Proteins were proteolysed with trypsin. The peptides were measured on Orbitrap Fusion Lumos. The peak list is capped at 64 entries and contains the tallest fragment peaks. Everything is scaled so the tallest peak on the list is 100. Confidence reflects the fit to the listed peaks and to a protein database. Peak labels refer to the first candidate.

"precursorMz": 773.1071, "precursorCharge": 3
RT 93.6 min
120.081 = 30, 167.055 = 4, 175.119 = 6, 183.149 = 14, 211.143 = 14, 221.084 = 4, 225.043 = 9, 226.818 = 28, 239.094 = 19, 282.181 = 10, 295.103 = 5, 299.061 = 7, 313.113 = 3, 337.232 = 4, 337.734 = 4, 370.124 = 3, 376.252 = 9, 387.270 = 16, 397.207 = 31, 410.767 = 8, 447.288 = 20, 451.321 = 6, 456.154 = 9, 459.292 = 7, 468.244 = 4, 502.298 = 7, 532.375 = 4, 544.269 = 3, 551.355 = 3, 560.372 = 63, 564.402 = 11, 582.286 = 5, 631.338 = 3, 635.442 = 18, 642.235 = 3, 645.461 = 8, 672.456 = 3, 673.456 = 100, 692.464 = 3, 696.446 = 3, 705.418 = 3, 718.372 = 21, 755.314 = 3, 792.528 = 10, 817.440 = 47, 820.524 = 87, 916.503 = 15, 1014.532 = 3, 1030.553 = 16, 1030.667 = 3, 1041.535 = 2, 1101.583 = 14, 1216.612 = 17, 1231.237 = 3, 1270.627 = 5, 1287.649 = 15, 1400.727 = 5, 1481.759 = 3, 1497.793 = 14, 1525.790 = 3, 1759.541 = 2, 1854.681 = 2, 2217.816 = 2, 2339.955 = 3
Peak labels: b4 = 673.456 | b5 = 820.524 | b3 = 560.372 | y7 = 817.440 | int PLAD = 397.207 | imm. F = 120.081 | y6 = 718.372 | b2 = 447.288 | y11 = 1216.612 | y9 = 1030.553 | y3 = 387.270 | y12 = 1287.649 | y8 = 916.503 | y14 = 1497.793 | int PL-CO = 183.149 | y10 = 1101.583 | int PL = 211.143 | int PLA = 282.181 | a5 = 792.528 | b1 = 376.252 | a4 = 645.461 | y4 = 502.298 | y1 = 175.119 | y13 = 1400.727 | int PLADAN = 582.286 | y12-NH3 = 1270.627 | a3 = 532.375 | int PLADA = 468.244 | b7 = 1030.667 | y5 = 631.338
Interpretation: (tmtpro)-AALLFPLADANVVSEDVLR
Reliability: 0.99
Other candidates: -
Mods: a TMTpro tag on the N-terminus
Chemical formula: C99[13C]7H174N24[15N]2O31
Calculated mass: 2316.3014 Da
Error: -0.8 ppm
Intensity explained: 76%
Bond coverage: 17 of 18
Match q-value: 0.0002
Measured neutral mass: 2316.299 Da
Residues whose order the peaks leave open: V17-L18